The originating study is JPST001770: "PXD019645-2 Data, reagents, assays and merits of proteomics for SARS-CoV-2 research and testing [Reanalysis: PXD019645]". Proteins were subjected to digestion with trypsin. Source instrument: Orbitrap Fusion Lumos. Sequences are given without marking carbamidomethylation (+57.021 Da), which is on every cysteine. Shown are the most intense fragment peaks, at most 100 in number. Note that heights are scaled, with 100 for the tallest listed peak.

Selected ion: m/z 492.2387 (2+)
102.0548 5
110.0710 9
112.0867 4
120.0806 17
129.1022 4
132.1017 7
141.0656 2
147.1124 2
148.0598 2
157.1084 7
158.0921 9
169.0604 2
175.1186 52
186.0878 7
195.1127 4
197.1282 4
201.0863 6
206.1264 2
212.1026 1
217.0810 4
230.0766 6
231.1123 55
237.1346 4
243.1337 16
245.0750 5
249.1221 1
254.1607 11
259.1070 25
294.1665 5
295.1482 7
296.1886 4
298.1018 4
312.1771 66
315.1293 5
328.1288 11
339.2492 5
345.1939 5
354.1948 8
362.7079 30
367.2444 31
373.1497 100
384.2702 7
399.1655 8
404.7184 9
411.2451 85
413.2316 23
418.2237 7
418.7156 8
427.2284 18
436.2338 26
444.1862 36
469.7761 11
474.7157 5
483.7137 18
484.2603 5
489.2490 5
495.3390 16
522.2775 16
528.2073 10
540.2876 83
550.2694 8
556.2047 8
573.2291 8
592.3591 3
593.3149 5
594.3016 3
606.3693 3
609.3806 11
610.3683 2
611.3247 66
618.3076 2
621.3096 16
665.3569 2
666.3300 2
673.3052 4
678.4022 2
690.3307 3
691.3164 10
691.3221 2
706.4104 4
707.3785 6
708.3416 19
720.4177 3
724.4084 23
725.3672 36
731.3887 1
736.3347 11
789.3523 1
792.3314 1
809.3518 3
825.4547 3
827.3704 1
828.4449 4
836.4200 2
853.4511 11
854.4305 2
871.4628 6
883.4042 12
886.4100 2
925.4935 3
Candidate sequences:
  EEQWVHR (confidence 85%)
Calculated monoisotopic mass: 982.4621 Da
Precursor error: +0.8 ppm
Matched intensity: 25%
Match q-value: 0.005
Neutral mass: 982.463 Da
Stretches of unproven order: E2-W4
Ion assignments:
175.1186  y1
312.1771  y2
411.2451  y3
854.4305  y6
573.2291  b4
809.3518  b6
157.1084  y1-H2O
158.0921  y1-NH3
294.1665  y2-H2O
295.1482  y2-NH3
836.4200  y6-H2O
418.7156  y6-H2O^2
556.2047  b4-NH3
792.3314  b6-NH3
102.0548  a1
444.1862  int. EQW
110.0710  H immonium
112.0867  R-NH3 immonium
Likely also present: RPLKNDEL, 2+, precursor 492.78. Ions: y1 132.1017, b2 254.1607, b3 367.2444, b4 495.3390, b5 609.3806, y5 618.3076, b6 724.4084, y6 731.3887, y7 828.4449, b7 853.4511